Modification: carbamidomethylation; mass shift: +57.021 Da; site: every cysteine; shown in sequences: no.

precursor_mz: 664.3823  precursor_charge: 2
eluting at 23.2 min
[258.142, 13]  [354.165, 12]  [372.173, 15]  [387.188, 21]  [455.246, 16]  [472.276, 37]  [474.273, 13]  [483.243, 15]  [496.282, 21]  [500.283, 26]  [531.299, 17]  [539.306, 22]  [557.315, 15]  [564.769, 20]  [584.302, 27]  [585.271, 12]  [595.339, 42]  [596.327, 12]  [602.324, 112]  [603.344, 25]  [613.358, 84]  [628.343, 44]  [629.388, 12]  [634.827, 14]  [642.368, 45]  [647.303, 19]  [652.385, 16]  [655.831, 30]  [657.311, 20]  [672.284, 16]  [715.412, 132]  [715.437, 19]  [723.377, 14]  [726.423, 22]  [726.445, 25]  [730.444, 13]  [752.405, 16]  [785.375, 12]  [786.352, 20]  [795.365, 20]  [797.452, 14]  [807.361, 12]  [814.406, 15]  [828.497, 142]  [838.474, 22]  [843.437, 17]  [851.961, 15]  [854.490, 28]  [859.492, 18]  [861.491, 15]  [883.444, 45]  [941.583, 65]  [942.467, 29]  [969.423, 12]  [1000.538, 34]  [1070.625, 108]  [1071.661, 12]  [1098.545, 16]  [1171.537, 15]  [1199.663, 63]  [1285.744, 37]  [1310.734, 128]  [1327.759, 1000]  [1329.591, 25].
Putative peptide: KEELLIQAVER 99%
Bonds covered: 7 of 10
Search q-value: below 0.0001
Precursor neutral mass: 1326.750 Da
Residues the ladder does not order: A8-R11
Identified fragments:
- 258.142: b2
- 387.188: b3
- 474.273: y4
- 483.243: b4-NH3
- 595.339: b5-H2O
- 596.327: b5-NH3
- 602.324: y5
- 613.358: b5
- 715.412: y6
- 726.445: b6
- 828.497: y7
- 854.490: b7
- 941.583: y8
- 1070.625: y9
- 1199.663: y10
- 1327.759: precursor

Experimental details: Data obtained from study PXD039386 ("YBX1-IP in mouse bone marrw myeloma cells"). Derived from Mus musculus. Cell lysis, YBX1 immunoprecipitation, SDS-PAGE, in-gel reduction (DTT), alkylation (iodoacetamide) and trypsin digestion, peptide extraction with acetonitrile/formic acid; LC-MS/MS on Q Exactive HF. Conditions of this sample: material: bone marrow myeloma cells; treatment: immunoprecipitation with anti-YBX1 antibody; extract: YBX1 immunoprecipitate, in-gel trypsin digest. Enzymatic digestion was performed using trypsin. Instrument: Q Exactive HF (fragmentation by CID).